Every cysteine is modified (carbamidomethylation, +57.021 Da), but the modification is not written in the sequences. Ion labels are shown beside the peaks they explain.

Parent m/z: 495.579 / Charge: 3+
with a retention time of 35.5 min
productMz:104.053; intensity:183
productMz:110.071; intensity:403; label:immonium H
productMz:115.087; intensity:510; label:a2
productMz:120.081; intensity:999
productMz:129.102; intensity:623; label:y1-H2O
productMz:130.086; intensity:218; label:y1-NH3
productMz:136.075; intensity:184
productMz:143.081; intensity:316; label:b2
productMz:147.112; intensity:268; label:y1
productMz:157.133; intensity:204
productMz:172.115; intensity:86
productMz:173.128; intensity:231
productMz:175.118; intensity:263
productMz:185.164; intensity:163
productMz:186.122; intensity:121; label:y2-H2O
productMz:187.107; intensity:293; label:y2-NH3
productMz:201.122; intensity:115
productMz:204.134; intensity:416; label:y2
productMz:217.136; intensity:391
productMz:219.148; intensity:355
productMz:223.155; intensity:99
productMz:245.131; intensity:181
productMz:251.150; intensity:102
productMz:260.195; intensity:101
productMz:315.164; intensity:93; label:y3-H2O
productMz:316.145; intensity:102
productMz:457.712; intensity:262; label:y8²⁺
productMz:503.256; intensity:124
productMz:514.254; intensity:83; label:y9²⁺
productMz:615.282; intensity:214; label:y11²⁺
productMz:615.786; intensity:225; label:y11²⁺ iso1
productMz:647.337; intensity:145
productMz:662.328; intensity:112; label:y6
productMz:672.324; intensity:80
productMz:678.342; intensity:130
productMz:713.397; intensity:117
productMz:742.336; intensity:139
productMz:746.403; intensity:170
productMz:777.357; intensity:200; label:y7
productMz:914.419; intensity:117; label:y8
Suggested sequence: AAISDLHDSELEGK
Reliability: 99%
Modifications: none
Formula: C62H101N17O25
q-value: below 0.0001
Protein: RRM domain-containing protein (PANT1444_LOCUS2575, A0A7S0E1J8)
Location: 65-78
Protein's organism: Phaeocystis antarctica
Precursor neutral mass: 1483.715 Da
Residues the ladder does not order: S4-D5, S9-E12

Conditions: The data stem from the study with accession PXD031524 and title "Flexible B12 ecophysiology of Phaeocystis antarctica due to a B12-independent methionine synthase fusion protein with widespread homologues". Species: Phaeocystis antarctica. Peptides were generated by digestion with trypsin. The data come from Q Exactive.